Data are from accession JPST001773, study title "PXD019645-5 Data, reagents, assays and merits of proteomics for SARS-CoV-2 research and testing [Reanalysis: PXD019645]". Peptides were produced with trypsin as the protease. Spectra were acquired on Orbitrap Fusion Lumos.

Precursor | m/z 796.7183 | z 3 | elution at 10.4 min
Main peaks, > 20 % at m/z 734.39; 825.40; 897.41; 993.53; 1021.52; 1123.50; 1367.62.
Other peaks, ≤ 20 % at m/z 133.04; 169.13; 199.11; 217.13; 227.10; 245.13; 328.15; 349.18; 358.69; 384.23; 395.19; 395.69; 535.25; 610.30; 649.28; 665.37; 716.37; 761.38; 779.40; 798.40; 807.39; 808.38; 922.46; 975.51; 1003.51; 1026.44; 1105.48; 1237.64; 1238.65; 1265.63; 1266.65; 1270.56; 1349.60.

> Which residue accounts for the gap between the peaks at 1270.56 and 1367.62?
Gap 97.06: proline (P), residue mass 97.05.

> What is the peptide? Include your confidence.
{"QVRPPSC[Carbamidomethyl]PVPFPETFNGESSR": "confident"}

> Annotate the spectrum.
133.04 = imm C(cam); 199.11 = internal PE-CO; 227.10 = internal PE; 245.13 = y(2)-NH3; 328.15 = internal PET; 349.18 = y(3); 384.23 = b(3); 535.25 = y(5); 649.28 = y(6); 665.37 = b(6); 807.39 = b(7)-H2O; 808.38 = b(7)-NH3; 825.40 = b(7); 897.41 = y(8); 922.46 = b(8); 993.53 = a(9); 1003.51 = b(9)-H2O; 1021.52 = b(9); 1026.44 = y(9); 1105.48 = y(10)-H2O; 1123.50 = y(10); 1265.63 = b(11); 1270.56 = y(11); 1349.60 = y(12)-H2O; 1367.62 = y(12)

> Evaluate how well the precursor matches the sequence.
That is an error of +0.1 ppm, since the calculated m/z is 796.7182.